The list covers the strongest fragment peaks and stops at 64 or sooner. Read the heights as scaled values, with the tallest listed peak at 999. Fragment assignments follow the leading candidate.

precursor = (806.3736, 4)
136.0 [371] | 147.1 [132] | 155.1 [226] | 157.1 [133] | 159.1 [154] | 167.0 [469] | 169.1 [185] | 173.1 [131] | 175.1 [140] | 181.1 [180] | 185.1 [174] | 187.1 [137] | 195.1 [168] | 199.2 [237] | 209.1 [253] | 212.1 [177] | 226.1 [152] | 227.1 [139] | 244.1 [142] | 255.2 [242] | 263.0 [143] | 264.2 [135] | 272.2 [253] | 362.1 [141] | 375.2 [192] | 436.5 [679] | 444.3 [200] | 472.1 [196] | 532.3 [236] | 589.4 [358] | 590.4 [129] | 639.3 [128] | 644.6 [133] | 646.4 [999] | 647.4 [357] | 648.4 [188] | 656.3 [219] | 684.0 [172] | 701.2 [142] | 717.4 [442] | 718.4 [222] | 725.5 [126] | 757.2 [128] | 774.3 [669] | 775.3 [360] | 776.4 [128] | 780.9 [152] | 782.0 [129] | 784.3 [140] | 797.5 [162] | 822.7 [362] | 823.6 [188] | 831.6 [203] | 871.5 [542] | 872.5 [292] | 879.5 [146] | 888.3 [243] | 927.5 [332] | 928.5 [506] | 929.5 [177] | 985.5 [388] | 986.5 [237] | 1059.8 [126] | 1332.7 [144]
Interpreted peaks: 175.1 (y(1)), 272.2 (y(2)), 532.3 (y(4)), 589.4 (y(5)), 646.4 (y(6)), 717.4 (y(7)), 774.3 (y(8)), 871.5 (y(9)), 436.5 (y(9)++), 928.5 (y(10)), 985.5 (y(11)), 1332.7 (y(14)), 157.1 (y(1)-H2O), 255.2 (y(2)-NH3), 209.1 (b(2)-H2O), 199.2 (a(2)), 136.0 (imm Y), 590.4 (y(5) M+1), 647.4 (y(6) M+1), 718.4 (y(7) M+1), 775.3 (y(8) M+1), 872.5 (y(9) M+1), 929.5 (y(10) M+1), 986.5 (y(11) M+1)
Candidates, best first:
1. EPPS[+79.9663]PPPSEHLYHQTLPSYGGPGAGGPYPR, 0.60
2. EPPSPPPS[+79.9663]EHLYHQTLPSYGGPGAGGPYPR, 0.20
3. EPPSPPPSEHLYHQT[+79.9663]LPSYGGPGAGGPYPR, 0.10
Same sequence; the site is what is uncertain.
Protein match: Protocadherin-16 (Dchs1, E9PVD3) | Precursor neutral mass: 3221.465 Da

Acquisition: In terms of species, the sample is from Mus musculus. MS used: Orbitrap Fusion Lumos. Fragment masses are of low resolution, good to about 0.5 m/z.